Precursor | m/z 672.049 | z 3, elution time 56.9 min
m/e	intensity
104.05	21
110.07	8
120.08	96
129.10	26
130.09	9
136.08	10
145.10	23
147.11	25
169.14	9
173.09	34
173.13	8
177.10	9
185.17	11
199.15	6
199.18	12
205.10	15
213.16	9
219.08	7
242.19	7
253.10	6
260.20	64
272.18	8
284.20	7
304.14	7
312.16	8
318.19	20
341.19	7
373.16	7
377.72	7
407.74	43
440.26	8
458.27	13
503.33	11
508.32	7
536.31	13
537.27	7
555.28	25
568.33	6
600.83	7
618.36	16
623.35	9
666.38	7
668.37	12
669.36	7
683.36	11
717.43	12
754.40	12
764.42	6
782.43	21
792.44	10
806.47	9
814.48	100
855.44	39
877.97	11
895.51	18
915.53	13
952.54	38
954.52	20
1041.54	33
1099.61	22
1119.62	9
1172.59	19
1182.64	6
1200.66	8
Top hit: FGLIHDVLGFTPVDKDLK (confident, 99%)
Modifications: none
Formula: C95H148N22O26
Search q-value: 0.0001
Precursor neutral mass: 2013.125 Da
Residues the ladder does not order: F1-G2, K15-D16
Peak assignments: {"y1": 147.11, "y2": 260.20, "y4": 503.33, "y5": 618.36, "y6": 717.43, "y7": 814.48, "y7^2": 407.74, "y8": 915.53, "y8^2": 458.27, "y10": 1119.62, "y14^2": 792.44, "b2": 205.10, "b3": 318.19, "b5": 568.33, "b6": 683.36, "b7": 782.43, "b8": 895.51, "b9": 952.54, "b10": 1099.61, "b11": 1200.66, "b11^2": 600.83, "b16^2": 877.97, "y1-18": 129.10, "y1-17": 130.09, "y2-18": 242.19, "b7-18": 764.42, "b11-18": 1182.64, "a2": 177.10, "precursor-17^3": 666.38, "internal VL-28": 185.17, "internal VL": 213.16, "internal HD": 253.10, "internal GLI": 284.20, "internal PVD": 312.16, "internal PVDK": 440.26, "internal PVDKD": 555.28, "internal PVDKDL": 668.37, "immonium H": 110.07, "immonium F": 120.08}
Likely interfering peptide: TAMSVTMDFLTK, 2+, precursor 672.84. Ions: b2 173.09, b3 304.14, y4 508.32, y5 623.35, y7 855.44, y8 954.52, y9 1041.54, y10 1172.59

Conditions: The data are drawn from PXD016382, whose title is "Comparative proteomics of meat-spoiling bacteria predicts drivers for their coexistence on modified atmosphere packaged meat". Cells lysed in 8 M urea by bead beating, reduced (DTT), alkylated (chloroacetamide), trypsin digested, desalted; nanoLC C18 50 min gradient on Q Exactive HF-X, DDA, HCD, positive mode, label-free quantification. Sample conditions: material: bacterial cells; medium: meat simulation medium; time: exponential growth phase. Peptides were produced with trypsin as the protease. Spectra from Q Exactive HF-X, fragmentation method HCD.